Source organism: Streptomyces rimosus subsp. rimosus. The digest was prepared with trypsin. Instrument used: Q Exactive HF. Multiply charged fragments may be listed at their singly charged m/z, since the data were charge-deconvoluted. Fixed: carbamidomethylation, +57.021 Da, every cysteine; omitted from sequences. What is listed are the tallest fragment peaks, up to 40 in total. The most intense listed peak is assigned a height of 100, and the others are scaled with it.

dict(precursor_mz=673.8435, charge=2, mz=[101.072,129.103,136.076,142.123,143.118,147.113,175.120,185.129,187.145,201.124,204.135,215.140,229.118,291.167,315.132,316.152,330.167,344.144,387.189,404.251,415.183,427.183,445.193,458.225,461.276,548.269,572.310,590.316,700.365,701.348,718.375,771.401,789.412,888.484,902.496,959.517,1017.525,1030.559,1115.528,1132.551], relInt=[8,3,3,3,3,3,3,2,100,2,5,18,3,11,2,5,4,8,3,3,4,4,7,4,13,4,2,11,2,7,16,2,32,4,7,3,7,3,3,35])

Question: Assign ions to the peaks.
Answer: 101.072 -> Q immonium; 129.103 -> y1-H2O; 147.113 -> y1; 185.129 -> int LA; 187.145 -> a2; 201.124 -> int LS; 204.135 -> y2; 215.140 -> b2; 229.118 -> int ID; 291.167 -> y3; 315.132 -> int QEG; 330.167 -> b3; 344.144 -> int IDD; 387.189 -> int EGLS; 404.251 -> y4; 415.183 -> int DDLA; 427.183 -> b4-H2O; 445.193 -> b4; 461.276 -> y5; 572.310 -> y6-H2O; 590.316 -> y6; 700.365 -> y7-H2O; 701.348 -> y7-NH3; 718.375 -> y7; 771.401 -> y8-H2O; 789.412 -> y8; 902.496 -> y9; 1017.525 -> y10; 1115.528 -> y11-NH3; 1132.551 -> y11

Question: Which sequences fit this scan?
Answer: TIDDLAQEGLSGK [99%]

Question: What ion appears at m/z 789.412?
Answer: For m/z 789.412, the assignment is y8: the last 8 residues (AQEGLSGK), charge 1+.